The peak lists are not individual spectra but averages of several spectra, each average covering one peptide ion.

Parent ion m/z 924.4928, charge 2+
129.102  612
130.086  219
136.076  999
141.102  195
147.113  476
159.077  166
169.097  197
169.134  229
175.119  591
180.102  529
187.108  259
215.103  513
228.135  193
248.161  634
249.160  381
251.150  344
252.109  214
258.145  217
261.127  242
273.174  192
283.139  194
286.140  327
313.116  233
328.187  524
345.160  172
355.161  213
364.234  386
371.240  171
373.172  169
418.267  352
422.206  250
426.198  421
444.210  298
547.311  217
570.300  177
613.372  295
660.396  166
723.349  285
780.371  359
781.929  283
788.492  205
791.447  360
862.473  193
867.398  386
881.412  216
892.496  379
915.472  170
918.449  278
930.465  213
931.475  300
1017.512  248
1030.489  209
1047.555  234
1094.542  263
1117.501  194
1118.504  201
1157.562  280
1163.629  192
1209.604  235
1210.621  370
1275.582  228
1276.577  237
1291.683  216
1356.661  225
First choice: DGISALQM(+15.99)DIKIEGITK (high, 99%)
Modifications: oxidation on M8
Chemical formula: C79H138N20O28S
Monoisotopic mass: 1846.9710 Da
Matched intensity: 30%
Bond coverage: 11 of 16
Protein: Polyribonucleotide nucleotidyltransferase (pnp, P05055)
Position in protein: 500-516
Protein's organism: Escherichia coli
Stretches of unproven order: D1-I3, M8-I10, G14-I15
What each peak is: y1-H2O (129.102), y1-NH3 (130.086), y1 (147.113), y2 (248.161), a3 (258.145), b3 (286.140), b4-H2O (355.161), b4 (373.172), y4 (418.267), b5-H2O (426.198), b5 (444.210), y5 (547.311), y6 (660.396), y14²⁺ (781.929), y7 (788.492), p-CH4SO²⁺ (892.496), y10 (1163.629), y11 (1291.683)

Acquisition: Derived from Escherichia coli. Ions fragmented via HCD.